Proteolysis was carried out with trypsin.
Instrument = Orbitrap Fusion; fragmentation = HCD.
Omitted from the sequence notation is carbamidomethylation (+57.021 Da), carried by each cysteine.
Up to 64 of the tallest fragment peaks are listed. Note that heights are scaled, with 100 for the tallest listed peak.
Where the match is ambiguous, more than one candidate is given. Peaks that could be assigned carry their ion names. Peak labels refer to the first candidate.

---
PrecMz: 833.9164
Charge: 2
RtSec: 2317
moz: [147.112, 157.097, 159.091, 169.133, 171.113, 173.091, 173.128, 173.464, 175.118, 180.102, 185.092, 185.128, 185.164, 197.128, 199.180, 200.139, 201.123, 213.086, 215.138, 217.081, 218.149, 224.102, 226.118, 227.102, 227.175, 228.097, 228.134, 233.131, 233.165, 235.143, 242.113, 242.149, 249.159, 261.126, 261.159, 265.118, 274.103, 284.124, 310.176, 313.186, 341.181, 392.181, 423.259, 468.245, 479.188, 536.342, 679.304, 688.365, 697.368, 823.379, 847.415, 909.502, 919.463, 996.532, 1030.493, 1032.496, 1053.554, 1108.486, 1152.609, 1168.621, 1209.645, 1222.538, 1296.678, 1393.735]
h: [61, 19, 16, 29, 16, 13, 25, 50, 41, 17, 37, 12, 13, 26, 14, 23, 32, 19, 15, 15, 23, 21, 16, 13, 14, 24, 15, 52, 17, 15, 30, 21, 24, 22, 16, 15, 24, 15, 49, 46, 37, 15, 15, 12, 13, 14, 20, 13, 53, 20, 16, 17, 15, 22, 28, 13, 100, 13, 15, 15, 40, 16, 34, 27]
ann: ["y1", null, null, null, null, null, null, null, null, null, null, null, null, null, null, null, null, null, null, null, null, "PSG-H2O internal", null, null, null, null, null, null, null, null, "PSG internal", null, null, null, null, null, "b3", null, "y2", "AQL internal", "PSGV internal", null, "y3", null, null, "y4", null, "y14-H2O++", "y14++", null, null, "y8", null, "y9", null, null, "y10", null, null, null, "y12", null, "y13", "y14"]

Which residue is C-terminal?
Lysine (K)

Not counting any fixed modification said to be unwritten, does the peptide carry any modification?
No, none.

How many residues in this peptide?
Its length is 17 residues.

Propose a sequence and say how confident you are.
DGTPSGVGSSSAQLLYK
Conf.: 0.99

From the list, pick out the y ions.
y1, y2, y3, y4, y8, y9, y10, y12, y13 and y14.

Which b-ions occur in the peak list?
b3.

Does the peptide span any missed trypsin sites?
It has none.